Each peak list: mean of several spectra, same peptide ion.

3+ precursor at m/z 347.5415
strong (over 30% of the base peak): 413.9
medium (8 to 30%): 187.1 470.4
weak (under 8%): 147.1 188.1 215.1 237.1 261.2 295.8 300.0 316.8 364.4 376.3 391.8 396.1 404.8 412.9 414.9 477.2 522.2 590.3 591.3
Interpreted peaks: 477.2 y4; 590.3 y5; 364.4 y6 2+; 413.9 y7 2+; 470.4 y8 2+; 215.1 b2; 404.8 y7-H2O 2+; 187.1 a2; 591.3 y5 M+1
Rank 1: TLVHLTQTK
Estimated confidence: 0.99
Formula: C46H81N13O14; Monoisotopic mass: 1039.6026 Da; Share of listed intensity explained: 86%; Cleavages seen: 5 of 8; Protein's organism: Escherichia coli

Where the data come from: Organism: Escherichia coli. The technique used to fragment the peptides was CID. Fragment masses are of low resolution, good to about 0.5 m/z.